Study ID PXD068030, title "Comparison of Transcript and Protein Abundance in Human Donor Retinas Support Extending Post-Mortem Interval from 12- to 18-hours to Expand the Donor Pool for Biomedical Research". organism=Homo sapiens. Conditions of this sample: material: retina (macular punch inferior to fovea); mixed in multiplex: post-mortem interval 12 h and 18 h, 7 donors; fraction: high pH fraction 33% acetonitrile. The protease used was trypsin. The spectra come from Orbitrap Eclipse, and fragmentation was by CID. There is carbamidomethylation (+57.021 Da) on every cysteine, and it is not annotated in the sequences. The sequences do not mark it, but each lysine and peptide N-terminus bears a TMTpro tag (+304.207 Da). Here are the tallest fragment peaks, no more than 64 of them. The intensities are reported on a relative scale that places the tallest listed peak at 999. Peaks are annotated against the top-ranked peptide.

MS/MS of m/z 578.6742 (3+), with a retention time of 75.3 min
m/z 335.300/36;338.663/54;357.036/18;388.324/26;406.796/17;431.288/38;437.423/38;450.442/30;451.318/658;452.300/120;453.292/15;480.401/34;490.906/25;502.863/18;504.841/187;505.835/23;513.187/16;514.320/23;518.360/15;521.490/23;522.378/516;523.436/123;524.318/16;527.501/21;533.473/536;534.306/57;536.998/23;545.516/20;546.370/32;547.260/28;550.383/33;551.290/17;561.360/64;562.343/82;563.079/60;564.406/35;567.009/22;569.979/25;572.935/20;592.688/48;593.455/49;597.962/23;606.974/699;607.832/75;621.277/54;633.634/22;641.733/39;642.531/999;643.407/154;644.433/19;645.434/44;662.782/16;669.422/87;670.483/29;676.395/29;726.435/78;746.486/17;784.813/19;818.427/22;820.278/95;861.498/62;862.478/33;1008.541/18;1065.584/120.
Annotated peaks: 451.318 = y1 +K, 669.422 = y3 +FA, 726.435 = y4 +G, 546.370 = b2 +IQ, 645.434 = b3 +V, 746.486 = b4 +T, 861.498 = b5 +D, 1008.541 = b6 +F, 1065.584 = b7 +G, 518.360 = a2
ID: IQVTDFGFAK (very likely, 95%)
Modifications: only the fixed ones; Chemical formula: C69[13C]14H130N14[15N]4O21; Calculated monoisotopic mass: 1733.0009 Da; Share of listed intensity explained: 19%; Bond coverage: 7 of 9; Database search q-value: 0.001; Order taken from the database: I1-Q2, F8-A9